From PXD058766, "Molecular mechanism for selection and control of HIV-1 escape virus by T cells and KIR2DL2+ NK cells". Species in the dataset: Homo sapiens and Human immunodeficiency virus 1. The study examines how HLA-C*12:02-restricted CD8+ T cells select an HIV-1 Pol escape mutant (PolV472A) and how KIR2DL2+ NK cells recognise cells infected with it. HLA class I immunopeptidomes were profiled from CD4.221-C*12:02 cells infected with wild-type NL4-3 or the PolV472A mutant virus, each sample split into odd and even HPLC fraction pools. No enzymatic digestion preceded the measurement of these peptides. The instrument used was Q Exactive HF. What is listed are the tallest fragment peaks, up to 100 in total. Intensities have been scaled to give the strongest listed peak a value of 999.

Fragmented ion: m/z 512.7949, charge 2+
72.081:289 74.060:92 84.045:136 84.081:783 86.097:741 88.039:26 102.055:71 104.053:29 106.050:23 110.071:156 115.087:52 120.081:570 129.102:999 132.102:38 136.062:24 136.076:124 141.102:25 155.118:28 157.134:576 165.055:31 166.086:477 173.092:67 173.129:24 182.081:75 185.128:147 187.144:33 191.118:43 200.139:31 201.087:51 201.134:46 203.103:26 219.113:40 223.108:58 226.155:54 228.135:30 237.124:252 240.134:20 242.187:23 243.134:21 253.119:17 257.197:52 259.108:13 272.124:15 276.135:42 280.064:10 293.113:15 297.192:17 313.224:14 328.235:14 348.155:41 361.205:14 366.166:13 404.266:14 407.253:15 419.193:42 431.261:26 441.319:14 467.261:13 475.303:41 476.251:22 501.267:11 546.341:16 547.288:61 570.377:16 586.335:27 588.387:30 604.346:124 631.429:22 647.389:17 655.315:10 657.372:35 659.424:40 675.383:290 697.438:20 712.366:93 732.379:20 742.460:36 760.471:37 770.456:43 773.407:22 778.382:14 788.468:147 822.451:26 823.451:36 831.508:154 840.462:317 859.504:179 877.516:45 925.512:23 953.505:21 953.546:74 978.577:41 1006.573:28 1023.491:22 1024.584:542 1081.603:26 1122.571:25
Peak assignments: {"166.086": "y_1", "237.124": "y_2", "366.166": "y_3", "712.366": "y_6", "840.462": "y_7", "953.546": "y_8", "185.128": "b_2", "313.224": "b_3", "441.319": "b_4", "588.387": "b_5", "659.424": "b_6", "788.468": "b_7", "859.504": "b_8", "219.113": "y_2-H2O", "348.155": "y_3-H2O", "419.193": "y_4-H2O", "822.451": "y_7-H2O", "570.377": "b_5-H2O", "770.456": "b_7-H2O", "157.134": "a_2", "631.429": "a_6", "760.471": "a_7", "831.508": "a_8", "1024.584": "precursor", "173.092": "internal AE-CO", "201.087": "internal AE", "242.187": "internal IK", "257.197": "internal KK", "272.124": "internal AEA", "404.266": "internal KKF", "475.303": "internal KKFA", "476.251": "internal KFAE", "84.045": "Imm-E-H2O", "84.081": "Imm-K-NH3", "86.097": "Imm-L/I", "102.055": "Imm-E", "120.081": "Imm-F"}
ID: AIKKFAEAF
Confidence in the match: 99%
Other candidates: none
Theoretical neutral mass: 1023.5753 Da | Share of listed intensity explained: 62% | Source protein: T-complex protein 1 subunit theta (CCT8, P50990) | Position in protein: 437-445 | Protein's organism: Homo sapiens | Observed mass: 1023.575 Da